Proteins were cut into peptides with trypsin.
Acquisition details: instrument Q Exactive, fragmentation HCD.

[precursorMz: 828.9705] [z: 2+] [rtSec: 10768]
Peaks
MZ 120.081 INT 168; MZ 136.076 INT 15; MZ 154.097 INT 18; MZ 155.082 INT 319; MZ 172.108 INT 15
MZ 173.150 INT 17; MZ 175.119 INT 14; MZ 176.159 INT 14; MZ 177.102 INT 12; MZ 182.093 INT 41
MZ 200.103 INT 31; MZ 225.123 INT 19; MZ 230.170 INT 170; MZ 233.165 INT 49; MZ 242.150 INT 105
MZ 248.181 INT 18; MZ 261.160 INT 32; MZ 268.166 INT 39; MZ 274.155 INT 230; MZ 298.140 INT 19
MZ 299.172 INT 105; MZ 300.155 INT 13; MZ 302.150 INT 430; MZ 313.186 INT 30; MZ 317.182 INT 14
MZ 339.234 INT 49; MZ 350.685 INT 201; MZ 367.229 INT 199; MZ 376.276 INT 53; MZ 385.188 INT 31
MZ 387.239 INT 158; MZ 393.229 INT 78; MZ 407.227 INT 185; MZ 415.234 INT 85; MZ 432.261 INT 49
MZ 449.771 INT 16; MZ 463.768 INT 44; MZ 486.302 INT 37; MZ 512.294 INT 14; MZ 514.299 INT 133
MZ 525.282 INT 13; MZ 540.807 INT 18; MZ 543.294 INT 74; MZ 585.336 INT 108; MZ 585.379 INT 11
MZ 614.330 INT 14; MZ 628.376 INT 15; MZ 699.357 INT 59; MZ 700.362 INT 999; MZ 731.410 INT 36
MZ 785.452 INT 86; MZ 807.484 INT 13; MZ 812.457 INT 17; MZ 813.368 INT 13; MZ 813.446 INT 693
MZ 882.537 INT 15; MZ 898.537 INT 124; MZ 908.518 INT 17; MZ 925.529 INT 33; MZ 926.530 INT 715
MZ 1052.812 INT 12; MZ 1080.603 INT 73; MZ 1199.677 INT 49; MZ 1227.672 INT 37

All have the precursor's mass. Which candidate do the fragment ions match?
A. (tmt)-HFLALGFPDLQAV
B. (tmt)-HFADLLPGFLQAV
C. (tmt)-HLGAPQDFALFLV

Option B, (tmt)-HFADLLPGFLQAV.

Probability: 0.99
Peak annotations: 120.08 -> imm(F), 155.08 -> PG internal, 172.11 -> QA-28 internal, 200.10 -> QA internal, 230.17 -> cleaved tag, 233.17 -> FL-28 internal, 242.15 -> LQ internal, 261.16 -> FL internal, 268.17 -> LPG internal, 299.17 -> y3-18, 300.16 -> y3-17, 302.15 -> PGF internal, 313.19 -> LQA internal, 317.18 -> y3, 339.23 -> a1, 367.23 -> b1, 415.23 -> LPGF internal, 463.77 -> b6^2+, 486.30 -> a2, 512.29 -> b7^2+, 514.30 -> b2, 540.81 -> b8^2+, 543.29 -> PGFLQ internal, 585.34 -> b3, 614.33 -> PGFLQA internal, 700.36 -> b4, 731.41 -> y7, 785.45 -> a5, 813.45 -> b5, 898.54 -> a6, 908.52 -> b6-18, 926.53 -> b6, 1080.60 -> b8, 1199.68 -> a9, 1227.67 -> b9